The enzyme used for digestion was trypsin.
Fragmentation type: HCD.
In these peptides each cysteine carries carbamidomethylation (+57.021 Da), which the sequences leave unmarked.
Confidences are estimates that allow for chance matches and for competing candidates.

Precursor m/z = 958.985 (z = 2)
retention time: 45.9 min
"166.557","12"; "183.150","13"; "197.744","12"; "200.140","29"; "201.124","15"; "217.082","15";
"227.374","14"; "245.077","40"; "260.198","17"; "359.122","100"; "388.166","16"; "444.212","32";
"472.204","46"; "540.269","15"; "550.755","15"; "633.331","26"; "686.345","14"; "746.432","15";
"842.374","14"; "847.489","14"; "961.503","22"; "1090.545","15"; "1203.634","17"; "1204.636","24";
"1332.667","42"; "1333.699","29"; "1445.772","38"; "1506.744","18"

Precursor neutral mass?
1915.955 Da = 2 × (m/z − 1.00728).

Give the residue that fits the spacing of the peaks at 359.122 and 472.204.
The two peaks differ by 113.082; this matches leucine or isoleucine (L/I), residue mass 113.084.

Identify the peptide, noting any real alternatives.
DENIIELENTICNLVK
Confidence: 0.99

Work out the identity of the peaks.
a(2) at 217.082 | b(2) at 245.077 | b(3) at 359.122 | int. ICN at 388.166 | b(4) at 472.204 | y(5) at 633.331 | y(6) at 746.432 | y(8) at 961.503 | y(9) at 1090.545 | y(10) at 1203.634 | y(10) 13C at 1204.636 | y(11) at 1332.667 | y(12) at 1445.772

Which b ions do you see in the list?
b2, b3 and b4.